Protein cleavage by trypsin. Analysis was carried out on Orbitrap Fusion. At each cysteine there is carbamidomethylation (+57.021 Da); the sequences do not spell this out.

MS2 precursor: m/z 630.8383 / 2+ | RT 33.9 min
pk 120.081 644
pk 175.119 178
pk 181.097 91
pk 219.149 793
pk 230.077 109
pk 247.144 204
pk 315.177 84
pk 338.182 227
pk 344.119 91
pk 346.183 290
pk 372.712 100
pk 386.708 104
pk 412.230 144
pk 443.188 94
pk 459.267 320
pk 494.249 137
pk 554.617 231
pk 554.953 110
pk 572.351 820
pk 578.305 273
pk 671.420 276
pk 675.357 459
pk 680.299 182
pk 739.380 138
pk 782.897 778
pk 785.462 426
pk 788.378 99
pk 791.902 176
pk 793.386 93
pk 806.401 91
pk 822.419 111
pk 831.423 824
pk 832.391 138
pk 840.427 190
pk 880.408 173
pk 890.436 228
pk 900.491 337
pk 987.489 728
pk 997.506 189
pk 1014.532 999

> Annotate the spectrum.
175.119 (y1), 346.183 (y3), 459.267 (y4), 572.351 (y5), 671.420 (y6), 785.462 (y7), 900.491 (y8), 1014.532 (y9), 247.144 (b2), 997.506 (y9-NH3), 219.149 (a2), 230.077 (internal-ND), 344.119 (internal-NDN), 443.188 (internal-VNDN), 120.081 (immonium F)

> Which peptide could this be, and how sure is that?
1. FVNDNVLINGR, 0.99